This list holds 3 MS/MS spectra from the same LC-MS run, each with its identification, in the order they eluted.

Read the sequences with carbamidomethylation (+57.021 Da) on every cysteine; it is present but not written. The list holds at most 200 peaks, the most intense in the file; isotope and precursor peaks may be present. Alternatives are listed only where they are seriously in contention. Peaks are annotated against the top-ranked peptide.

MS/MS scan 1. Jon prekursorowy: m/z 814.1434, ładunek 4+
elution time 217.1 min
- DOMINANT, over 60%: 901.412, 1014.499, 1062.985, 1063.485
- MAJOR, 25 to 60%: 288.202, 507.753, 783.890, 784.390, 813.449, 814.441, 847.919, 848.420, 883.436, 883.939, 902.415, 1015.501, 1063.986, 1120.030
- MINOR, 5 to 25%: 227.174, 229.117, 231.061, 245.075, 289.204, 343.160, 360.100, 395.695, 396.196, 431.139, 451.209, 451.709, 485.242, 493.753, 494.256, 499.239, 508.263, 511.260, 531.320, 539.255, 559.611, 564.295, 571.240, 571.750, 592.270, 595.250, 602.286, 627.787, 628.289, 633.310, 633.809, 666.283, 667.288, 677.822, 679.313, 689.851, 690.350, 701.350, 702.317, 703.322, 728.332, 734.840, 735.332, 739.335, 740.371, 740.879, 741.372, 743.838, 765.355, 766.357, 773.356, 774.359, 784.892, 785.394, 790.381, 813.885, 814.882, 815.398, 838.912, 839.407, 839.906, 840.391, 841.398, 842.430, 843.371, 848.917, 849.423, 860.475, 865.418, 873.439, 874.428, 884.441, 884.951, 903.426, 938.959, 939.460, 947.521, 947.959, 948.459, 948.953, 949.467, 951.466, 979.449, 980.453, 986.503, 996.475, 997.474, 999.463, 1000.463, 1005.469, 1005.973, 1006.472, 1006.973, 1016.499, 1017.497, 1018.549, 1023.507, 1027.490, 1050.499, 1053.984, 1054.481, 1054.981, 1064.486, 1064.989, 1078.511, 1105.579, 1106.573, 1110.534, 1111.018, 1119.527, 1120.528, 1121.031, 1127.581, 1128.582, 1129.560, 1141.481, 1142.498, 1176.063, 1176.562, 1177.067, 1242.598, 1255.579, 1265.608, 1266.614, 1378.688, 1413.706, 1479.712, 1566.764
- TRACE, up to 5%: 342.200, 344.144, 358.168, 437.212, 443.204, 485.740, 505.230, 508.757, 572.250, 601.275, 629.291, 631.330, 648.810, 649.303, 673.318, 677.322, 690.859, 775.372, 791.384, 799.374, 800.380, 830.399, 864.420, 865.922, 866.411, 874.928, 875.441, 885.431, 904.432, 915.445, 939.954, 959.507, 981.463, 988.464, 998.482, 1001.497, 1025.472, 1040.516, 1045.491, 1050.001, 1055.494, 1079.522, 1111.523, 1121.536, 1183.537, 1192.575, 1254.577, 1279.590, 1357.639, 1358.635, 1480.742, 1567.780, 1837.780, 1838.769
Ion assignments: 1014.499 [b(9)], 1063.485 [y(19)++ M+1], 1062.985 [y(19)++], 901.412 [b(8)], 1015.501 [b(9) M+1], 1063.986 [y(19)++ M+2], 288.202 [y(2)], 783.890 [y(14)++], 883.436 [y(16)++], 507.753 [b(9)++], 902.415 [b(8) M+1], 847.919 [y(15)++], 784.390 [y(14)++ M+1], 883.939 [y(16)++ M+1], 848.420 [y(15)++ M+1], 1120.030 [y(20)++ M+1], 1119.527 [y(20)++], 1005.973 [y(18)++ M+1], 839.407 [y(15)-NH3++], 1064.486 [y(19)++ M+3], 1005.469 [y(18)++], 884.441 [y(16)++ M+2], 784.892 [y(14)++ M+2], 1265.608 [y(11)], 947.959 [y(17)++], 773.356 [b(7)], 1054.481 [y(19)-NH3++], 1120.528 [y(20)++ M+2], 948.459 [y(17)++ M+1], 539.255 [b(5)], 451.209 [b(8)++], 740.371 [y(13)++], 1127.581 [b(10)], 1006.472 [y(18)++ M+2], 702.317 [b(6)], 1016.499 [b(9) M+2], 839.906 [y(15)-NH3++ M+1], 947.521 [y(8)], 1054.981 [y(19)-NH3++ M+1], 1105.579 [y(10)], 1053.984 [y(19)-H2O++], 633.310 [y(11)++], 1266.614 [y(11) M+1], 997.474 [b(9)-NH3], 785.394 [y(14)++ M+3], 848.917 [y(15)++ M+2], 451.709 [b(8)++ M+1], 735.332 [b(13)-NH3++], 1128.582 [b(10) M+1], 903.426 [b(8) M+2], 948.953 [y(17)++ M+2], 740.879 [y(13)++ M+1], 1106.573 [y(10) M+1], 1121.031 [y(20)++ M+3], 884.951 [y(16)++ M+3], 939.460 [y(17)-H2O++ M+1], 774.359 [b(7) M+1], 1018.549 [y(9)], 360.100 [internal-DDE], 245.075 [internal-DE], 860.475 [y(7)], 229.117 [internal-ID], 564.295 [b(10)++], 499.239 [b(9)-NH3++], 986.503 [a(9)], 1111.018 [y(20)-NH3++], 431.139 [internal-DDEA], 1006.973 [y(18)++ M+3], 996.475 [b(9)-H2O], 531.320 [y(4)], 703.322 [b(6) M+1], 1378.688 [y(12)], 689.851 [y(12)++], 1176.562 [y(21)++ M+1], 1110.534 [y(20)-H2O++], 289.204 [y(2) M+1], 227.174 [internal-LI], 1176.063 [y(21)++], 838.912 [y(15)-H2O++], 1242.598 [b(11)], 231.061 [internal-DD], 690.350 [y(12)++ M+1], 874.428 [y(16)-H2O++], 734.840 [b(13)-H2O++], 938.959 [y(17)-H2O++], 849.423 [y(15)++ M+3], 633.809 [y(11)++ M+1], 1566.764 [y(14)], 1017.497 [b(9) M+3], 1177.067 [y(21)++ M+2], 743.838 [b(13)++], 679.313 [b(12)++], 511.260 [a(5)], 775.372 [y(14)-NH3++], 874.928 [y(16)-H2O++ M+1], 342.200 [internal-LID], 1567.780 [y(14) M+1], 998.482 [b(9)-NH3 M+1], 1111.523 [y(20)-NH3++ M+1], 904.432 [b(8) M+3], 1357.639 [b(12)], 1358.635 [b(12) M+1], 939.954 [y(17)-H2O++ M+2], 344.144 [internal-IDD]
Rank 1: SNSHIYAQLIDDEAQSTLCSASTLDKDLR with an M+2 precursor
Estimated confidence: firm
Calculated monoisotopic mass: 3250.5412 Da | Matched intensity: 70% | Backbone bonds with an ion: 20 of 28

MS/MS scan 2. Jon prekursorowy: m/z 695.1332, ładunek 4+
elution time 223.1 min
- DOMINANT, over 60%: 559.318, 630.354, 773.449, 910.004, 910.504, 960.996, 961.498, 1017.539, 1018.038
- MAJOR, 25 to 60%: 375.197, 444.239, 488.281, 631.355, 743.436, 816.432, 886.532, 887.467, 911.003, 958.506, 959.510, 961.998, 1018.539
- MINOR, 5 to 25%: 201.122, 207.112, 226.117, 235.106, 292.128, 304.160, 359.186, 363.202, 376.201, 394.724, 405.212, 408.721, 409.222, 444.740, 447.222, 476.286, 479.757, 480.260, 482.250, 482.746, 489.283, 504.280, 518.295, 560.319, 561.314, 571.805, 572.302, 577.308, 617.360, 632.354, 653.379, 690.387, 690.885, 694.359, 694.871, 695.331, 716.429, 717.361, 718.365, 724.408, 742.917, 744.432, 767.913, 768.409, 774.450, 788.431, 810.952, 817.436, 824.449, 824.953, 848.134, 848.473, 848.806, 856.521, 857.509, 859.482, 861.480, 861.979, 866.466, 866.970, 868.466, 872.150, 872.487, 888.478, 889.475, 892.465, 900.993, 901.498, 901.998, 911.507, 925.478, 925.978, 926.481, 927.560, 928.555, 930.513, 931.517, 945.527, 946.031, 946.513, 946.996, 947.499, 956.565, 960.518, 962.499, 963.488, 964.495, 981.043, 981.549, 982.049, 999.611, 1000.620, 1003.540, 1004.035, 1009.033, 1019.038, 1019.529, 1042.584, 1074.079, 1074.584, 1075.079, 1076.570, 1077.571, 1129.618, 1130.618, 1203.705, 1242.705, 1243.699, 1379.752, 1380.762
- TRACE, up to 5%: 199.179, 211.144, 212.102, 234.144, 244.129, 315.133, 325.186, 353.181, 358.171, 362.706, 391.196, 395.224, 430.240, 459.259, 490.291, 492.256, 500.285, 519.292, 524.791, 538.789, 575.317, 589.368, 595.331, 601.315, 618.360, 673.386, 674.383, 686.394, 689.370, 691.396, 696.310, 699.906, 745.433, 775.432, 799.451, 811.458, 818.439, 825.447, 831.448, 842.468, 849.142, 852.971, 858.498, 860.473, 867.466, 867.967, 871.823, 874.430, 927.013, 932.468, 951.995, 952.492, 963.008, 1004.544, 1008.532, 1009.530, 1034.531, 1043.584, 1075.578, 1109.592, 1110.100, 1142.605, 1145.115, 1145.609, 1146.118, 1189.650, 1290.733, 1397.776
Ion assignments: 630.354 [y(6)], 1017.539 [b(21)++], 910.004 [y(18)++], 1018.038 [b(21)++ M+1], 960.996 [b(20)++], 559.318 [y(5)], 961.498 [b(20)++ M+1], 910.504 [y(18)++ M+1], 488.281 [y(4)], 958.506 [b(10)], 743.436 [y(7)], 887.467 [b(9)], 961.998 [b(20)++ M+2], 1018.539 [b(21)++ M+2], 911.003 [y(18)++ M+2], 375.197 [y(3)], 444.239 [b(9)++], 631.355 [y(6) M+1], 816.432 [b(8)], 959.510 [b(10) M+1], 925.478 [b(19)++], 717.361 [b(7)], 560.319 [y(5) M+1], 479.757 [b(10)++], 408.721 [b(8)++], 925.978 [b(19)++ M+1], 1129.618 [y(11)], 1019.038 [b(21)++ M+3], 962.499 [b(20)++ M+3], 888.478 [b(9) M+1], 690.387 [y(13)++], 911.507 [y(18)++ M+3], 817.436 [b(8) M+1], 444.740 [b(9)++ M+1], 900.993 [y(18)-H2O++], 1242.705 [y(12)], 930.513 [a(10)], 1074.584 [b(22)++ M+1], 1074.079 [b(22)++], 848.473 [y(26)+++ M+1], 945.527 [y(19)++], 207.112 [a(2)], 926.481 [b(19)++ M+2], 848.134 [y(26)+++], 489.283 [y(4) M+1], 409.222 [b(8)++ M+1], 1130.618 [y(11) M+1], 927.560 [y(9)], 480.260 [b(10)++ M+1], 901.498 [y(18)-H2O++ M+1], 1243.699 [y(12) M+1], 946.031 [y(19)++ M+1], 1379.752 [y(13)], 810.952 [y(16)++], 861.480 [y(17)++], 1380.762 [y(13) M+1], 768.409 [b(16)++ M+1], 981.043 [y(20)++], 1075.079 [b(22)++ M+2], 856.521 [y(8)], 201.122 [internal-LS], 577.308 [internal-PTAGLH], 718.365 [b(7) M+1], 235.106 [b(2)], 304.160 [y(2)], 848.806 [y(26)+++ M+2], 872.150 [y(27)+++ M+1], 767.913 [b(16)++], 226.117 [internal-PGA], 824.449 [b(17)++], 981.549 [y(20)++ M+1], 824.953 [b(17)++ M+1], 960.518 [b(10) M+2], 632.354 [y(6) M+2], 861.979 [y(17)++ M+1], 931.517 [a(10) M+1], 690.885 [y(13)++ M+1], 359.186 [b(7)++], 872.487 [y(27)+++ M+2], 376.201 [y(3) M+1], 1009.033 [b(21)-NH3++], 982.049 [y(20)++ M+2], 928.555 [y(9) M+1], 901.998 [y(18)-H2O++ M+2], 1042.584 [y(10)], 889.475 [b(9) M+2], 1110.100 [b(23)++ M+1], 492.256 [b(4)], 775.432 [y(15)++], 871.823 [y(27)+++], 1145.609 [b(24)++ M+1], 825.447 [b(17)++ M+2], 951.995 [b(20)-H2O++], 1009.530 [b(21)-NH3++ M+1], 1008.532 [b(21)-H2O++], 1043.584 [y(10) M+1], 849.142 [y(26)+++ M+3], 818.439 [b(8) M+2], 1075.578 [b(22)++ M+3], 811.458 [y(16)++ M+1], 1145.115 [b(24)++], 952.492 [b(20)-H2O++ M+1], 490.291 [y(4) M+2], 689.370 [a(7)], 1146.118 [b(24)++ M+2], 1109.592 [b(23)++], 358.171 [y(3)-NH3], 852.971 [y(17)-NH3++], 325.186 [internal-PGAV]
Rank 1: YATRPGAVAAPTAGLHLSDALLAAIAER with an M+1 precursor
Estimated confidence: firm
Calculated monoisotopic mass: 2775.5032 Da | Matched intensity: 73% | Backbone bonds with an ion: 22 of 27

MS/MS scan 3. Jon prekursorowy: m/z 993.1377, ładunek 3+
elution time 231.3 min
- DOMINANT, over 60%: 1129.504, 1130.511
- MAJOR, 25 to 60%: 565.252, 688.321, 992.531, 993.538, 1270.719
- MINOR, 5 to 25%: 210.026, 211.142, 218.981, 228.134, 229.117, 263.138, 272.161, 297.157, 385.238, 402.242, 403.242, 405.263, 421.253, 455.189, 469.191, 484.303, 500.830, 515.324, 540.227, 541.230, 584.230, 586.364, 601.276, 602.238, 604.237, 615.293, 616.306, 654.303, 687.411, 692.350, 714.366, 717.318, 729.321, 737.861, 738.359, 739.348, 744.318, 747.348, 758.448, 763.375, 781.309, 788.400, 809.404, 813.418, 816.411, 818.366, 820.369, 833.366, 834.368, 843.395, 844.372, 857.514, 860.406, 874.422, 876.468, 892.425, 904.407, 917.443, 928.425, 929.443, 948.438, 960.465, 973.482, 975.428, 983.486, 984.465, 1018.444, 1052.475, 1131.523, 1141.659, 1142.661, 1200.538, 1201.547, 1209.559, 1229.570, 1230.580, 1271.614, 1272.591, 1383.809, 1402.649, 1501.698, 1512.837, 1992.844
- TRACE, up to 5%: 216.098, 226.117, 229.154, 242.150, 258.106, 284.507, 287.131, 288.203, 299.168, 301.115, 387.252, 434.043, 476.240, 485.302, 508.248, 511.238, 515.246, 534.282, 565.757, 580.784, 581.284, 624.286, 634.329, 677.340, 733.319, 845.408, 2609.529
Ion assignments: 1129.504 [y(13)], 1130.511 [y(13) M+1], 565.252 [y(13)++], 540.227 [b(5)-NH3], 1200.538 [y(14)], 1131.523 [y(13) M+2], 904.407 [y(10)], 1201.547 [y(14) M+1], 744.318 [b(7)-NH3], 1402.649 [y(16)], 860.406 [b(8)], 833.366 [y(9)], 469.191 [b(4)-NH3], 1501.698 [y(17)], 929.443 [b(9)-H2O], 228.134 [internal-AGV], 1229.570 [b(13)-H2O], 843.395 [b(8)-NH3], 1230.580 [b(13)-H2O M+1], 975.428 [y(11)], 541.230 [b(5)-NH3 M+1], 297.157 [internal-AAPG], 834.368 [y(9) M+1], 301.115 [internal-GGDA], 476.240 [y(4)], 258.106 [internal-DAA], 565.757 [y(13)++ M+1], 216.098 [internal-SAG], 226.117 [internal-APG], 242.150 [b(2)]
Rank 1: QIEDAFGVSAAASAGVVMAAPGAAGGGDAAEEK with an M+2 precursor
Estimated confidence: good
Calculated monoisotopic mass: 2974.3978 Da | Matched intensity: 39% | Backbone bonds with an ion: 10 of 32

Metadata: Experimental condition: organism: Synechococcus; treatment: cyanophage infection. The protease used was trypsin. The mass spectrometer used was Q Exactive, with HCD as the fragmentation method.